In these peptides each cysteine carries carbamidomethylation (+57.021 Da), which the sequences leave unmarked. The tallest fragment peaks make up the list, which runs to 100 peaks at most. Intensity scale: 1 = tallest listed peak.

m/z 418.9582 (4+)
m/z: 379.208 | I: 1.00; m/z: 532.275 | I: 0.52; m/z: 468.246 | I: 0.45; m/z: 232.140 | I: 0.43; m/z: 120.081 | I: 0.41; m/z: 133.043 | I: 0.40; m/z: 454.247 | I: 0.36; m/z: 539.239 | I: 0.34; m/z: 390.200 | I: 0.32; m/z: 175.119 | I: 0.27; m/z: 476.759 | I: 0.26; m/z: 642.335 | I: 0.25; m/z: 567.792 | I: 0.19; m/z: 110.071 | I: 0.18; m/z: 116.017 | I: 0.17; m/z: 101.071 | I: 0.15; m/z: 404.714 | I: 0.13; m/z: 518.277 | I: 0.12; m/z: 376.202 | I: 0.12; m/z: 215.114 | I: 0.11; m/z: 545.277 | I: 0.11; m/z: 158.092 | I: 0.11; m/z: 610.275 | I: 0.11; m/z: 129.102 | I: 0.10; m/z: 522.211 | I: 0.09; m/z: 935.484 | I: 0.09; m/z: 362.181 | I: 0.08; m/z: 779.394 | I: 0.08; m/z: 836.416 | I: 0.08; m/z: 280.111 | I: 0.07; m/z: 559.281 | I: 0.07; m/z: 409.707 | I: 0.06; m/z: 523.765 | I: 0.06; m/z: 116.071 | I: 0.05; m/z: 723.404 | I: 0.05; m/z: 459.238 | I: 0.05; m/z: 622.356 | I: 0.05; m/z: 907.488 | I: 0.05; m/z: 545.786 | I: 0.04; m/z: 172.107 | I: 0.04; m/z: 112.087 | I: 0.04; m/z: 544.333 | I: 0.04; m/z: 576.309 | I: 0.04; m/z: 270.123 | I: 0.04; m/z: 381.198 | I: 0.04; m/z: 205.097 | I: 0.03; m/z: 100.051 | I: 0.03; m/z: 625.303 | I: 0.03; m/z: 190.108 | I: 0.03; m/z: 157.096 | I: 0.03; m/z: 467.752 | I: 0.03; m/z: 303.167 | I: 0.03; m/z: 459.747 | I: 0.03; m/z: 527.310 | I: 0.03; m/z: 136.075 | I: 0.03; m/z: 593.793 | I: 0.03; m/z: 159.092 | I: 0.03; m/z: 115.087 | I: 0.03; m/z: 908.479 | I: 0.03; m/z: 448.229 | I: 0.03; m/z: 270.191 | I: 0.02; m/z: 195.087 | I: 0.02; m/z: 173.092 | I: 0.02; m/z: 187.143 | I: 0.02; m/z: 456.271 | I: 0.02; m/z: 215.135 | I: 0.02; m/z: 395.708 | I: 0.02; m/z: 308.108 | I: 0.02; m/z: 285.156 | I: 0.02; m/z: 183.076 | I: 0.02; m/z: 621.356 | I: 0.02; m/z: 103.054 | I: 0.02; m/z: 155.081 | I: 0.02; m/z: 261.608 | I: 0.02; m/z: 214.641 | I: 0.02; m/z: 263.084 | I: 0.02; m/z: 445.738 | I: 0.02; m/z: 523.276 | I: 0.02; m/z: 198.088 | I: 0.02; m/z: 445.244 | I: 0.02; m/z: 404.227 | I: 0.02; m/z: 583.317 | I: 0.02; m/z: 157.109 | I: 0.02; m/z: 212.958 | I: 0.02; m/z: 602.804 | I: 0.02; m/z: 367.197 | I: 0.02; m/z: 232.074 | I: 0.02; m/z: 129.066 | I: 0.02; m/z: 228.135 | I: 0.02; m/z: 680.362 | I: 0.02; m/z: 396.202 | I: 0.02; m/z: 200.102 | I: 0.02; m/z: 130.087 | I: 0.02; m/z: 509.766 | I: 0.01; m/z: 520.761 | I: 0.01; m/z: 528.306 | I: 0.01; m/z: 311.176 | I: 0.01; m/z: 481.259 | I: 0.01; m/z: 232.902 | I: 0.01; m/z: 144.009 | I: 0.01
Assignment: RLWADHGVQACFGR, probability 0.99
Elemental formula: C73H109N25O19S
Theoretical neutral mass: 1671.8052 Da
Intensity explained: 74%
Protein: Guanine nucleotide-binding protein G(i) subunit alpha-2 (Gnai2, P08752)
Protein positions: 130-143
Species: Mus musculus
Precursor neutral mass: 1671.804 Da
Peak annotations: 101.071 -> imm(Q) | 110.071 -> imm(H) | 112.087 -> imm(R-17) | 120.081 -> imm(F) | 129.102 -> int(GV-28) | 133.043 -> imm(C(cam)) | 157.096 -> int(GV) | 157.109 -> y1-18 | 158.092 -> y1-17 | 159.092 -> imm(W) | 172.107 -> int(QA-28) | 175.119 -> y1 | 190.108 -> y3^2+ | 195.087 -> int(HG) | 200.102 -> int(QA) | 205.097 -> int(FG) | 215.114 -> y2-17 | 228.135 -> int(VQ) | 232.074 -> int(AC) | 232.140 -> y2 | 261.608 -> y4-17^2+ | 270.123 -> y4^2+ | 270.191 -> b2 | 280.111 -> int(CF-28) | 285.156 -> int(GVQ) | 308.108 -> int(CF) | 362.181 -> y3-17 | 379.208 -> y3 | 381.198 -> b6-18^2+ | 390.200 -> b6^2+ | 409.707 -> b7-18^2+ | 456.271 -> b3 | 459.238 -> b8-18^2+ | 468.246 -> b8^2+ | 522.211 -> y4-17 | 523.765 -> b9-17^2+ | 527.310 -> b4 | 532.275 -> b9^2+ | 539.239 -> y4 | 559.281 -> b10-17^2+ | 567.792 -> b10^2+ | 610.275 -> y5 | 625.303 -> b5-17 | 642.335 -> b5 | 779.394 -> b6 | 836.416 -> b7 | 907.488 -> a8 | 935.484 -> b8

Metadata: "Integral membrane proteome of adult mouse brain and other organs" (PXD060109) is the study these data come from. Taxonomy: Mus musculus. Recorded for this sample: genotype: wild type; material: spleen; extract: integral membrane fraction (carbonate-extracted); time: adult. The protease here was trypsin.